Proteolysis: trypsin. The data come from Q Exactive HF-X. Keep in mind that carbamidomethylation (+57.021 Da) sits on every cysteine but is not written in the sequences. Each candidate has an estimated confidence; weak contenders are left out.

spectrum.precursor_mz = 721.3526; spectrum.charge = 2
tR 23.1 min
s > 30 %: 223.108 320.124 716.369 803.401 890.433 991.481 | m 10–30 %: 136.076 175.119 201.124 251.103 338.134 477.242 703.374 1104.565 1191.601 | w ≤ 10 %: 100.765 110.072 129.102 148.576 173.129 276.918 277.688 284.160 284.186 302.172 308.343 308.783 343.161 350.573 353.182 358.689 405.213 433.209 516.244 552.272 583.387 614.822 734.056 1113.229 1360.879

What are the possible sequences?
SYSLTSSPAASGSAR
Assignment confidence: 99%
Runners-up: none

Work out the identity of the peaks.
immonium Y: 136.08
internal-SL-CO: 173.13
y(1): 175.12
internal-SL: 201.12
a(2): 223.11
b(2): 251.10
internal-SLT-H2O: 284.16
internal-SLT: 302.17
b(3)-H2O: 320.12
b(3): 338.13
internal-SSPA: 343.16
y(8)++: 358.69
b(4)-H2O: 433.21
y(5): 477.24
b(5): 552.27
y(8): 716.37
y(9): 803.40
y(10): 890.43
y(11): 991.48
y(12): 1104.57
y(13): 1191.60

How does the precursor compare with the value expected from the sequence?
A theoretical m/z of 721.3495 puts the error at +4.3 ppm.

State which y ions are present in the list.
y1, y5, y8, y9, y10, y11, y12 and y13.